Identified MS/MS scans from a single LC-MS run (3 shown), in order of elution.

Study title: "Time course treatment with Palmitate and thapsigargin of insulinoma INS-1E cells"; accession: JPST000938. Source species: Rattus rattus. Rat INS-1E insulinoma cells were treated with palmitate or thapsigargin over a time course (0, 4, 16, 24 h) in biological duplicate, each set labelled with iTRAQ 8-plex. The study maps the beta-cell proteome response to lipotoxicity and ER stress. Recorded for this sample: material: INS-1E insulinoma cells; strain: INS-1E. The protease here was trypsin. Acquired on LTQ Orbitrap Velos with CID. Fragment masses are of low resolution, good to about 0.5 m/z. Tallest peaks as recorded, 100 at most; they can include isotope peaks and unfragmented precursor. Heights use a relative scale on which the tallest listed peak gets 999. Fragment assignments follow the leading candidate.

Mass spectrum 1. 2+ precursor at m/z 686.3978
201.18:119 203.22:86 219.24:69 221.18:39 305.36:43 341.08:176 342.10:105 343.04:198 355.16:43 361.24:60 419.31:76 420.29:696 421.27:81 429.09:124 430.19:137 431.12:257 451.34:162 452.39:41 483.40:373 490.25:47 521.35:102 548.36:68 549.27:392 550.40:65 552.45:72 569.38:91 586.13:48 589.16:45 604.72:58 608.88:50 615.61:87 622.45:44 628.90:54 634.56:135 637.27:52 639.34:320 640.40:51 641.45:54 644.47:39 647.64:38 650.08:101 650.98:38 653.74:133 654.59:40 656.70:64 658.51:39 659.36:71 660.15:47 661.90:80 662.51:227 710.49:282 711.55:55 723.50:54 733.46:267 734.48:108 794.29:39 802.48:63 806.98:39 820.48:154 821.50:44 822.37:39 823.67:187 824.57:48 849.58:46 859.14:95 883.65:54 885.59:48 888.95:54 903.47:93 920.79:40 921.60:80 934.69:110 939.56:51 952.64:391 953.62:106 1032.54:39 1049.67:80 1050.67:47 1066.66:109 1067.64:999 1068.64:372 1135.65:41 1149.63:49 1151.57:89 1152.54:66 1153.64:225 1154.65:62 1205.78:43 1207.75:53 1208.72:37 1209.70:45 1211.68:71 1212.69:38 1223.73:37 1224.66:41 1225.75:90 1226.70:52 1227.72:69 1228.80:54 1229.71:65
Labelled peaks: 451.34 (y1 +K[iTRAQ8plex]) | 552.45 (y2 +T) | 639.34 (y3 +S) | 710.49 (y4 +A) | 823.67 (y5 +L) | 952.64 (y6 +E) | 420.29 (b1 +[iTRAQ8plex]-D) | 549.27 (b2 +E) | 662.51 (b3 +L) | 733.46 (b4 +A) | 820.48 (b5 +S) | 921.60 (b6 +T) | 622.45 (y3-NH3) | 934.69 (y6-H2O) | 644.47 (b3-H2O) | 802.48 (b5-H2O) | 903.47 (b6-H2O) | 521.35 (a2) | 634.56 (a3) | 421.27 (b1 isotope) | 452.39 (y1 isotope) | 550.40 (b2 isotope) | 640.40 (y3 isotope) | 711.55 (y4 isotope) | 734.48 (b4 isotope) | 821.50 (b5 isotope) | 824.57 (y5 isotope) | 953.62 (y6 isotope)
Sequences that fit:
1. [iTRAQ8plex]-DELASTK[iTRAQ8plex] (confidence 99%)
Modifications: an iTRAQ 8-plex tag on the N-terminus and an iTRAQ 8-plex tag on K7; Cleavages seen: 6 of 6

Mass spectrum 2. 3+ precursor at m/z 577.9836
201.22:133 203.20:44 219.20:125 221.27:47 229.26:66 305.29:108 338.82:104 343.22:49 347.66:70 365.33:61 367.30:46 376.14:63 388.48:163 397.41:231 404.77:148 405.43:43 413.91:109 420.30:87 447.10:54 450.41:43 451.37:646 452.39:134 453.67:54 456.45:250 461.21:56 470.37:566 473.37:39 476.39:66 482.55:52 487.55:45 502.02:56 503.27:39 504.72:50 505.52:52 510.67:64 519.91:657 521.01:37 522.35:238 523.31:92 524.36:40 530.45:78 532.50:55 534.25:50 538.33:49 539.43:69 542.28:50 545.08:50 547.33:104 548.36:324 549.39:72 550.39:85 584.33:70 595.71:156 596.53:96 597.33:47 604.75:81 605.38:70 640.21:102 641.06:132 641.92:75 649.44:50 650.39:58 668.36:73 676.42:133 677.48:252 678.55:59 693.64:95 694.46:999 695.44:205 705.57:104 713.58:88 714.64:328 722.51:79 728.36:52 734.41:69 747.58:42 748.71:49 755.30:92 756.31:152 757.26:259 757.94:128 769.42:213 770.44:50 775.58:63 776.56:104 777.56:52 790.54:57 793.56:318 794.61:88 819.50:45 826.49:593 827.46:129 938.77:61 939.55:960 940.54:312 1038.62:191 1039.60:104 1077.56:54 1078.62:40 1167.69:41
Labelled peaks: 451.37 (y1 +K[iTRAQ8plex]) | 694.46 (y3 +EN) | 793.56 (y4 +V) | 397.41 (y4^2) | 482.55 (y6^2 +GI) | 420.30 (b1 +[iTRAQ8plex]-D) | 668.36 (b3 +M[Oxidation]T) | 769.42 (b4 +T) | 826.49 (b5 +G) | 413.91 (b5^2) | 939.55 (b6 +I) | 470.37 (b6^2) | 1038.62 (b7 +V) | 519.91 (b7^2) | 1167.69 (b8 +E) | 584.33 (b8^2) | 547.33 (y2-H2O) | 548.36 (y2-NH3) | 676.42 (y3-H2O) | 677.48 (y3-NH3) | 775.58 (y4-H2O) | 776.56 (y4-NH3) | 650.39 (b3-H2O) | 404.77 (b5-H2O^2) | 539.43 (a2) | 452.39 (y1 isotope) | 678.55 (y3-NH3 isotope) | 695.44 (y3 isotope) | 770.44 (b4 isotope) | 777.56 (y4-NH3 isotope) | 794.61 (y4 isotope) | 827.46 (b5 isotope) | 940.54 (b6 isotope) | 1039.60 (b7 isotope)
Sequences that fit:
1. [iTRAQ8plex]-DM[Oxidation]TTGIVENK[iTRAQ8plex] (confidence 99%)
Modifications: an iTRAQ 8-plex tag on the N-terminus, oxidation on M2 and an iTRAQ 8-plex tag on K10; Cleavages seen: 8 of 9

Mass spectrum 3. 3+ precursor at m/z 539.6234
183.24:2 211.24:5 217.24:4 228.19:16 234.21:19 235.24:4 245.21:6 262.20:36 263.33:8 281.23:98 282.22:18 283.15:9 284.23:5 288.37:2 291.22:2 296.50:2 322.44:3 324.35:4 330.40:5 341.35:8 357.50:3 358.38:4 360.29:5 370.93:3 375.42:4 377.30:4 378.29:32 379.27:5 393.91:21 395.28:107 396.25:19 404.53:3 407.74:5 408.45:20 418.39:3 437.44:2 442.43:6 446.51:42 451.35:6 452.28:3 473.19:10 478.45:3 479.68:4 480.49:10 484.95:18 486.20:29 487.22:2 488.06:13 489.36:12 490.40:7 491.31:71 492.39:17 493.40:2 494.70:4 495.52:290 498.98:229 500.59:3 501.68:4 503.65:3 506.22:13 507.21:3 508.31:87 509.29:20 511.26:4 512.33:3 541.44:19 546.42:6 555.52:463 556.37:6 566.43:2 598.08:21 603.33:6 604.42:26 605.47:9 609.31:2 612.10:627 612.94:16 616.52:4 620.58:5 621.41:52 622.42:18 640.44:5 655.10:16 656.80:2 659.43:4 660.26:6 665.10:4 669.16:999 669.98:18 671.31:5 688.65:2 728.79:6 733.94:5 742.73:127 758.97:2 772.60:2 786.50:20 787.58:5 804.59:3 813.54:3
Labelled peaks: 281.23 (y2 +FD) | 395.28 (y3 +N) | 508.31 (y4 +L) | 786.50 (b5) | 393.91 (b5^2) | 498.98 (b7^2 +PI) | 555.52 (b8^2 +I) | 612.10 (b9^2 +L) | 669.16 (b10^2 +N) | 742.73 (b11^2 +F) | 378.29 (y3-NH3) | 491.31 (y4-NH3) | 604.42 (y5-NH3) | 379.27 (y3-NH3 isotope) | 396.25 (y3 isotope) | 492.39 (y4-NH3 isotope) | 509.29 (y4 isotope) | 605.47 (y5-NH3 isotope) | 787.58 (b5 isotope)
Sequences that fit:
1. [iTRAQ8plex]-ATGHDPIILNFD (confidence 99%)
Modifications: an iTRAQ 8-plex tag on the N-terminus; Cleavages seen: 6 of 11